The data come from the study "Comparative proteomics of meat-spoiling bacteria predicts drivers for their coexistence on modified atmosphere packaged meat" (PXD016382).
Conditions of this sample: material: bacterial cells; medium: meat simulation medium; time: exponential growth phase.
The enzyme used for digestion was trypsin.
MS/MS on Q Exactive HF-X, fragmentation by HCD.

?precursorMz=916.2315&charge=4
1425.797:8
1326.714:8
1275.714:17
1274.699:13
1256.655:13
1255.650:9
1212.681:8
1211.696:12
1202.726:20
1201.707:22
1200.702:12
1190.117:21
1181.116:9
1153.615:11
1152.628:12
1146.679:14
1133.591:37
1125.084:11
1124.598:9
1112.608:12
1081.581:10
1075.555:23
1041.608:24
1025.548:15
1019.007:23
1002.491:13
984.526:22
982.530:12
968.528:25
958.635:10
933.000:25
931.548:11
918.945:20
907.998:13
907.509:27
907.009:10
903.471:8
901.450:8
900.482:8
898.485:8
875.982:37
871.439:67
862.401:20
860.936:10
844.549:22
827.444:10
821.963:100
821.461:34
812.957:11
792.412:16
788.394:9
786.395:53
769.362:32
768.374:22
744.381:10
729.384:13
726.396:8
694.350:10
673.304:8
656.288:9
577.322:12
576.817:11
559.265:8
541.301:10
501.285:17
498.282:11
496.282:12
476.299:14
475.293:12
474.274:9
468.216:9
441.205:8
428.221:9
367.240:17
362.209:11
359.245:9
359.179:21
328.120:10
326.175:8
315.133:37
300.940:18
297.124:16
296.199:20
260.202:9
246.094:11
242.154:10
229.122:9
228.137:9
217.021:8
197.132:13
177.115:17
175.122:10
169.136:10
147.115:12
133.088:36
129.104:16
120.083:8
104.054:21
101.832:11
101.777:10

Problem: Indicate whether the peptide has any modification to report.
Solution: No, none to report.

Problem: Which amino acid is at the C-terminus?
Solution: That is arginine (R).

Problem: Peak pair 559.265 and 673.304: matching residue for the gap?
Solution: The match is asparagine (N): gap 114.039, residue mass 114.043.

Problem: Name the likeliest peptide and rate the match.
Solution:
1. EANMLNIPVVAMIDTNANPEVVDVKIPANDDAIR: 0.98

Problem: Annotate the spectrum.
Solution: 175.12 is y1 | 359.25 is y3 | 474.27 is y4 | 871.44 is y8 | 984.53 is y9 | 1112.61 is y10 | 1211.70 is y11 | 1326.71 is y12 | 1425.80 is y13 | 827.44 is y15^2 | 875.98 is y16^2 | 933.00 is y17^2 | 968.53 is y18^2 | 1025.55 is y19^2 | 1133.59 is y21^2 | 1190.12 is y22^2 | 1255.65 is y23^2 | 315.13 is b3 | 559.27 is b5 | 673.30 is b6 | 786.40 is b7 | 982.53 is b9 | 1081.58 is b10 | 1152.63 is b11 | 229.12 is y4-17^2 | 1124.60 is y21-18^2 | 1125.08 is y21-17^2 | 1181.12 is y22-18^2 | 297.12 is b3-18 | 656.29 is b6-17 | 768.37 is b7-18 | 769.36 is b7-17 | 296.20 is internal PVV | 326.18 is internal PEV | 359.18 is internal NML | 367.24 is internal PVVA | 498.28 is internal PVVAM | 104.05 is M immonium